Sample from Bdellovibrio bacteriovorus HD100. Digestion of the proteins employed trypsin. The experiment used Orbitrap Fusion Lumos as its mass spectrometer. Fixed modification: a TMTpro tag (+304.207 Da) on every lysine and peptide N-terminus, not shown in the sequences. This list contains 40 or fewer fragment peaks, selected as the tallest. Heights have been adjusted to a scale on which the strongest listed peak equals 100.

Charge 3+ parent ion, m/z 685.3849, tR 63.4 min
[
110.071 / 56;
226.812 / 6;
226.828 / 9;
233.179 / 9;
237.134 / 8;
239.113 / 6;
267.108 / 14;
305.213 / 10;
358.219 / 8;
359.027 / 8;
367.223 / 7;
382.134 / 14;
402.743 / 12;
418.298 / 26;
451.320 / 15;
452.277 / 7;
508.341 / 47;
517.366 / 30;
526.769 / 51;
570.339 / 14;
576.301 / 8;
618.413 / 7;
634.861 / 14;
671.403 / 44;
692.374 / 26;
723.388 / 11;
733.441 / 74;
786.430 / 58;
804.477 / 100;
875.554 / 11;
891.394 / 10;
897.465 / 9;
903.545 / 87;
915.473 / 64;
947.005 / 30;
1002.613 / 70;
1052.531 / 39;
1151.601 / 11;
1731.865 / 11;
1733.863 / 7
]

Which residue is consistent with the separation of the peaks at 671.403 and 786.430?
Between the peaks lies a gap of 115.027, matching aspartate (D), for which the residue mass is 115.027.

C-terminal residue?
The residue is lysine (K).

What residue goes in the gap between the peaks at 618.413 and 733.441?
The step is 115.028; aspartate (D) has residue mass 115.027 and matches it.

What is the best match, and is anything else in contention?
LVTDAVVHEDYGK, 0.99

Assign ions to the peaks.
Imm-H	110.071
int VH	237.134
int HE-CO	239.113
int HE	267.108
tag ion	305.213
int HED	382.134
b1	418.298
y1	451.320
y2	508.341
b2	517.366
y6^2+	526.769
b8^2+	570.339
y7^2+	576.301
b3	618.413
b9^2+	634.861
y3	671.403
b10^2+	692.374
b4	733.441
y4	786.430
b5	804.477
a6	875.554
y5-H2O	897.465
b6	903.545
y5	915.473
b7	1002.613
y6	1052.531
y7	1151.601

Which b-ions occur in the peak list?
b1, b2, b3, b4, b5, b6, b7, b8, b9 and b10.

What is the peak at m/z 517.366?
m/z 517.366 is due to b2, that is, the first 2 residues (LV), charge 1+.

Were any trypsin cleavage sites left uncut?
Missed sites: 0.